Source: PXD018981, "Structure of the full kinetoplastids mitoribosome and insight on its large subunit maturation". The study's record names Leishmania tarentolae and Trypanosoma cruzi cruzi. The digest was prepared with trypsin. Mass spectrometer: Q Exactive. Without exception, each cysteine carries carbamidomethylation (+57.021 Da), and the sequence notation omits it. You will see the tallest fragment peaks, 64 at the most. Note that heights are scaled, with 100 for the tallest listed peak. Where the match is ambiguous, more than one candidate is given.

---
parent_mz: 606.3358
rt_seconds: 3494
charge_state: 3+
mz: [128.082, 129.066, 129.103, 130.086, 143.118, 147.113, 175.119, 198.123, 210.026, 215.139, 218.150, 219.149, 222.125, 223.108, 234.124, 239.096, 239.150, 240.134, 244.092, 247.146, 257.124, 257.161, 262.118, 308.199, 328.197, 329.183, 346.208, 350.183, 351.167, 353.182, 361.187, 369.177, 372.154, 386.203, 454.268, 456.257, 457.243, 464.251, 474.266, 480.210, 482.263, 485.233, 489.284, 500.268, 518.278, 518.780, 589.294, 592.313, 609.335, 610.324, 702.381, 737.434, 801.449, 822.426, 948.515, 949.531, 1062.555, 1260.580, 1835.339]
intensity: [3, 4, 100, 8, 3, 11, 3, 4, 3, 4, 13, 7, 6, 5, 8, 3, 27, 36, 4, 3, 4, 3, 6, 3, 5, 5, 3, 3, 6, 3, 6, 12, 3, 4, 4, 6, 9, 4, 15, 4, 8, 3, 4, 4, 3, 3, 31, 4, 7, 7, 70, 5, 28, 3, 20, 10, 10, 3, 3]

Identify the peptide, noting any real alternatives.
1. QKEIQKNFVLDQQAK | 0.99

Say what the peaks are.
m/z 147.113: y1
m/z 218.150: y2
m/z 346.208: y3
m/z 474.266: y4
m/z 589.294: y5
m/z 702.381: y6
m/z 801.449: y7
m/z 948.515: y8
m/z 1062.555: y9
m/z 257.161: b2
m/z 386.203: b3
m/z 129.103: y1-H2O
m/z 130.086: y1-NH3
m/z 328.197: y3-H2O
m/z 329.183: y3-NH3
m/z 456.257: y4-H2O
m/z 457.243: y4-NH3
m/z 239.150: b2-H2O
m/z 240.134: b2-NH3
m/z 369.177: b3-NH3
m/z 482.263: b4-NH3
m/z 609.335: b5-H2O
m/z 610.324: b5-NH3
m/z 737.434: b6-H2O
m/z 500.268: b8-NH3++
m/z 219.149: int. FV-CO
m/z 234.124: int. NF-CO
m/z 244.092: int. DQ
m/z 247.146: int. FV
m/z 257.124: int. QQ
m/z 262.118: int. NF
m/z 361.187: int. NFV
m/z 372.154: int. DQQ
m/z 485.233: int. LDQQ
m/z 489.284: int. KNFV

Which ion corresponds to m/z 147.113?
You are looking at y1 at m/z 147.113, which corresponds to the last residue (K), charge 1+.

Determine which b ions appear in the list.
b2 and b3.

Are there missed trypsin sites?
2 in total, after K2 and K6.